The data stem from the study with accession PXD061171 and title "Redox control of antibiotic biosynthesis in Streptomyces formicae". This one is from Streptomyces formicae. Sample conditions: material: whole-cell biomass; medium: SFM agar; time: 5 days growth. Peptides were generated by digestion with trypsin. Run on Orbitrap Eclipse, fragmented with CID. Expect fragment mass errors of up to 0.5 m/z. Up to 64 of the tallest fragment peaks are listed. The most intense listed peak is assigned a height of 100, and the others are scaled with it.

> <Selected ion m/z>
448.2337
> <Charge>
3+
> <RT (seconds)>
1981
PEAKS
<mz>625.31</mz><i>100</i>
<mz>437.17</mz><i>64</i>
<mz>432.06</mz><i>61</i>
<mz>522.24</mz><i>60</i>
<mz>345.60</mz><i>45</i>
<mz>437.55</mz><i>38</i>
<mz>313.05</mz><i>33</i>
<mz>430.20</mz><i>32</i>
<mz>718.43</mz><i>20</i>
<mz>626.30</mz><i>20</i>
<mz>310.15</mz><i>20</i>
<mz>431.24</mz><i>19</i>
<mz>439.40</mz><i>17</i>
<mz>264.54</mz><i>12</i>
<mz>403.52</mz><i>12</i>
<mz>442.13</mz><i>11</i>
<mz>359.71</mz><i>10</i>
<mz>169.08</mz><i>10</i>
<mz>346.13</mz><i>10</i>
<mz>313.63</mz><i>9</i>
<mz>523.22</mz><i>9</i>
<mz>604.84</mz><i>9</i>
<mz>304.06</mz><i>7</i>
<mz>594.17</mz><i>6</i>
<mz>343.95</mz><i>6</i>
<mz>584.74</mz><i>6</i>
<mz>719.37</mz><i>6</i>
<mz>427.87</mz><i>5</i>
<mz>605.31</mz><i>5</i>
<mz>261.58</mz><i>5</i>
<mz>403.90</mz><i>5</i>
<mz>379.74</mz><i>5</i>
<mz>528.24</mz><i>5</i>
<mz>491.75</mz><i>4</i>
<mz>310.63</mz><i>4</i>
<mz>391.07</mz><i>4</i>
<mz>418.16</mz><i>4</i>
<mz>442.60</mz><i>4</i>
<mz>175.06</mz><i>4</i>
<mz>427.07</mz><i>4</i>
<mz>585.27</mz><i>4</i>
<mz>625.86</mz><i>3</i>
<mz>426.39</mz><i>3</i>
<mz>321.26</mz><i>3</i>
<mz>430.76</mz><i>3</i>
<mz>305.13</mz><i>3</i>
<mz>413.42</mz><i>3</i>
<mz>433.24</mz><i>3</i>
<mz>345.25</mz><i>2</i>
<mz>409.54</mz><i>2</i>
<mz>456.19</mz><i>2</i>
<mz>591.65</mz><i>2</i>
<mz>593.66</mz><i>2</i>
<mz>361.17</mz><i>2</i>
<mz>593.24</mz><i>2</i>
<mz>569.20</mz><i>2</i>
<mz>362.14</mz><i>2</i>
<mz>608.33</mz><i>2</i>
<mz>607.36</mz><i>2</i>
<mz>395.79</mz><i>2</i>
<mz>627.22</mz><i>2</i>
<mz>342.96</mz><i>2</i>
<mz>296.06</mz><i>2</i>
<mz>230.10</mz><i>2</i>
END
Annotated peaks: 625.31 -> y5, 522.24 -> b2, 313.05 -> y5^2, 718.43 -> b4, 310.15 -> b3^2, 264.54 -> y4^2, 359.71 -> b4^2, 523.22 -> b2 13C, 719.37 -> b4 13C, 528.24 -> y4, 391.07 -> y3, 175.06 -> y1
Ranked matches: {"(+304.21)-GC(+57.02)PVPHTDR": 0.99}
Matched intensity: 37%
Cleavages seen: 6 of 8
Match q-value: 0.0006
Protein match: DUF2236 protein (KY5_0544c, A0A291Q1U3)
Precursor neutral mass: 1341.679 Da